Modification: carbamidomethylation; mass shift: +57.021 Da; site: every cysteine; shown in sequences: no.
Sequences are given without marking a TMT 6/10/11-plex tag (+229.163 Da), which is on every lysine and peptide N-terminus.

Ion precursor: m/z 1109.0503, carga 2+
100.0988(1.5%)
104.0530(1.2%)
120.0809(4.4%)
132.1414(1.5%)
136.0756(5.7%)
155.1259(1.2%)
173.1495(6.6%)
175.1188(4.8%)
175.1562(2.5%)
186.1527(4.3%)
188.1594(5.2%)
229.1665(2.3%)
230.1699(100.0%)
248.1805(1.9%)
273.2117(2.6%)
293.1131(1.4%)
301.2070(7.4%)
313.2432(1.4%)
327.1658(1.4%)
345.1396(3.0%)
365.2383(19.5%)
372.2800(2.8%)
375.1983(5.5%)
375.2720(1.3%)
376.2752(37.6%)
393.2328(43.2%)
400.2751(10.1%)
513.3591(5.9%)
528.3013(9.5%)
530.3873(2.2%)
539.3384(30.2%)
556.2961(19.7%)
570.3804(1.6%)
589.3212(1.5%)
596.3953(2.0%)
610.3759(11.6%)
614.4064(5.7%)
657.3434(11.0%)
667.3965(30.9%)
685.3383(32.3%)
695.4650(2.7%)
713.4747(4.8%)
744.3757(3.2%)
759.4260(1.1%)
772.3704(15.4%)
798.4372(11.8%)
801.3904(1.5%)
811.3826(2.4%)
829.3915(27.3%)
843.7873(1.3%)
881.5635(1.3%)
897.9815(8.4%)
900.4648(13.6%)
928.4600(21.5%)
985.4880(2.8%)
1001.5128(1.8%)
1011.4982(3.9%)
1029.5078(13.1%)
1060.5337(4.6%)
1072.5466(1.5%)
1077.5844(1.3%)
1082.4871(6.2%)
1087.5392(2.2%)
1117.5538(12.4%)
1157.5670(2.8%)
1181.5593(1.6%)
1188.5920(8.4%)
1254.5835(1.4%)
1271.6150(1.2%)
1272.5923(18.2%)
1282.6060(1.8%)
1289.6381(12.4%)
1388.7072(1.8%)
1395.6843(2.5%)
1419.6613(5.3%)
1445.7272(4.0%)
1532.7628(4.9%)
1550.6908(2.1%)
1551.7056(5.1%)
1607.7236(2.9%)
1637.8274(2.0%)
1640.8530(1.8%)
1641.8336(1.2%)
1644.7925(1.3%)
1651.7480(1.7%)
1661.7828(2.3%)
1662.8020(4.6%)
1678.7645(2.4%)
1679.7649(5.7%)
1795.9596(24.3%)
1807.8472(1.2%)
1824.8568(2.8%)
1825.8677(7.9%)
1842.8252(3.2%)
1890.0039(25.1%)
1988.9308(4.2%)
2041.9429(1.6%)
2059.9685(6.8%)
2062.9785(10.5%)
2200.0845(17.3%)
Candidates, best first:
1) YYESGVTAGDFMGAYK, confident
Mods: only the fixed ones | Chemical formula: C96[13C]8H151N19[15N]2O30S | Error: -0.2 ppm | Backbone bonds with an ion: 15 of 15 | Organism: Staphylococcus aureus | Residues the ladder does not order: none
Matched peaks:
* 376.2752 = y_1
* 539.3384 = y_2
* 610.3759 = y_3
* 667.3965 = y_4
* 798.4372 = y_5
* 1060.5337 = y_7
* 1117.5538 = y_8
* 1188.5920 = y_9
* 1289.6381 = y_10
* 1388.7072 = y_11
* 1445.7272 = y_12
* 1532.7628 = y_13
* 1824.8568 = y_15
* 393.2328 = b_1
* 556.2961 = b_2
* 685.3383 = b_3
* 772.3704 = b_4
* 829.3915 = b_5
* 928.4600 = b_6
* 1029.5078 = b_7
* 1157.5670 = b_9
* 1272.5923 = b_10
* 1419.6613 = b_11
* 1550.6908 = b_12
* 1607.7236 = b_13
* 1678.7645 = b_14
* 1807.8472 = y_15-NH3
* 811.3826 = b_5-H2O
* 1011.4982 = b_7-H2O
* 1254.5835 = b_10-H2O
* 365.2383 = a_1
* 528.3013 = a_2
* 657.3434 = a_3
* 744.3757 = a_4
* 900.4648 = a_6
* 1001.5128 = a_7
* 293.1131 = internal-YE
* 345.1396 = internal-TAGD
* 104.0530 = M immonium
* 120.0809 = F immonium
* 136.0756 = Y immonium
* 230.1699 = tag ion

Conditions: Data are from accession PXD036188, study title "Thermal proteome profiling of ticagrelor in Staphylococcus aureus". The origin of the sample is Staphylococcus aureus. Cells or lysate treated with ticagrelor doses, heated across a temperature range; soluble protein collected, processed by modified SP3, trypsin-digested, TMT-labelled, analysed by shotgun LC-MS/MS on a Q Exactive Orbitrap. Recorded for this sample: tmt mix: ticagrelor doses and temperatures (2D thermal proteome profiling). Cleavage enzyme: trypsin. Acquired on Q Exactive.